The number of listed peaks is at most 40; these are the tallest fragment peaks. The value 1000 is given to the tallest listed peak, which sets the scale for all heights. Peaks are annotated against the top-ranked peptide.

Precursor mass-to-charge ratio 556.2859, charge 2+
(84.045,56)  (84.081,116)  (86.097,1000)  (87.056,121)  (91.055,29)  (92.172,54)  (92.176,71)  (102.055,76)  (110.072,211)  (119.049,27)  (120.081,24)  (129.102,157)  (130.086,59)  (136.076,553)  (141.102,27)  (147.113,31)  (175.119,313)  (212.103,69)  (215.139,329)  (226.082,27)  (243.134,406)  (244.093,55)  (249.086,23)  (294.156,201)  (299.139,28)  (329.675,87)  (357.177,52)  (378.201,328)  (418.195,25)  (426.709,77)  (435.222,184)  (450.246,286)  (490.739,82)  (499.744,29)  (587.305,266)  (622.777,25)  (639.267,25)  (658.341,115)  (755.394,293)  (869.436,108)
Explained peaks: 175.119 y1+, 450.246 y4+, 587.305 y5+, 294.156 y5++, 658.341 y6+, 329.675 y6++, 755.394 y7+, 378.201 y7++, 869.436 y8+, 435.222 y8++, 499.744 y9++, 243.134 b2+, 357.177 b3+, 426.709 y8-NH3++, 490.739 y9-H2O++, 215.139 a2+, 212.103 internal-NP, 226.082 internal-EN-H2O, 244.093 internal-EN, 84.045 imm E-H2O, 86.097 imm L/I, 87.056 imm N, 102.055 imm E, 110.072 imm H, 120.081 imm F
Hits: {"IENPAHGFAR": "99%"}
PTMs: none; Calculated monoisotopic mass: 1110.5570 Da; Matched intensity: 79%; Backbone bonds with an ion: 7 of 9; Source protein: Putative glucose-6-phosphate 1-epimerase (VSAL_I1848, B6ENN9); Taxon: Aliivibrio salmonicida

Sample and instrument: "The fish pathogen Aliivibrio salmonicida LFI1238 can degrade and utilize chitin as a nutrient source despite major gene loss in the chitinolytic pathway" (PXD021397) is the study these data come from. The sample was taken from Aliivibrio salmonicida LFI1238. Experimental condition: strain: LFI1238; medium: minimal medium with 1% beta-chitin as sole carbon source; time: mid-exponential phase. Enzyme used for proteolysis: trypsin. Mass spectrometer: Q Exactive. Fragmentation method: HCD.